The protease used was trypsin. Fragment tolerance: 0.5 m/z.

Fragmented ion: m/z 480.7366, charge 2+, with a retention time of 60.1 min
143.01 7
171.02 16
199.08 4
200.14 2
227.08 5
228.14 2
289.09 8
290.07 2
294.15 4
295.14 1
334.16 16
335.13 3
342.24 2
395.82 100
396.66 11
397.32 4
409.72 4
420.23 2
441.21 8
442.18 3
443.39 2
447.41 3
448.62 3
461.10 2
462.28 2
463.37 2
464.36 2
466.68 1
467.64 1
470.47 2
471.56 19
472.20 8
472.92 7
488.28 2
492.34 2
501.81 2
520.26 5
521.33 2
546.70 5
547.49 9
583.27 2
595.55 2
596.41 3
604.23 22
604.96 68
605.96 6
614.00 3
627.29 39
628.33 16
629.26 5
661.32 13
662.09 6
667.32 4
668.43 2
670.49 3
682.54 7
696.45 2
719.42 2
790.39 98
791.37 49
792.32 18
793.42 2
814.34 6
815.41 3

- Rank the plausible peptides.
  GLYWM(+15.99)FK [secure, 99%]

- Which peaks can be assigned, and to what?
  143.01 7 unassigned
171.02 16 b2
199.08 4 unassigned
200.14 2 unassigned
227.08 5 unassigned
228.14 2 unassigned
289.09 8 unassigned
290.07 2 unassigned
294.15 4 y2
295.14 1 unassigned
334.16 16 b3
335.13 3 unassigned
342.24 2 unassigned
395.82 100 y5^2
396.66 11 unassigned
397.32 4 unassigned
409.72 4 unassigned
420.23 2 unassigned
441.21 8 y3
442.18 3 y3 iso1
443.39 2 unassigned
447.41 3 unassigned
448.62 3 unassigned
461.10 2 unassigned
462.28 2 unassigned
463.37 2 unassigned
464.36 2 unassigned
466.68 1 unassigned
467.64 1 unassigned
470.47 2 unassigned
471.56 19 parent-18^2
472.20 8 unassigned
472.92 7 unassigned
488.28 2 unassigned
492.34 2 unassigned
501.81 2 unassigned
520.26 5 b4
521.33 2 b4 iso1
546.70 5 unassigned
547.49 9 unassigned
583.27 2 unassigned
595.55 2 unassigned
596.41 3 unassigned
604.23 22 unassigned
604.96 68 unassigned
605.96 6 unassigned
614.00 3 unassigned
627.29 39 y4
628.33 16 y4 iso1
629.26 5 unassigned
661.32 13 unassigned
662.09 6 unassigned
667.32 4 b5
668.43 2 b5 iso1
670.49 3 unassigned
682.54 7 unassigned
696.45 2 unassigned
719.42 2 unassigned
790.39 98 y5
791.37 49 y5 iso1
792.32 18 unassigned
793.42 2 unassigned
814.34 6 b6
815.41 3 b6 iso1

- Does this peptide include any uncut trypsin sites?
  Zero missed sites.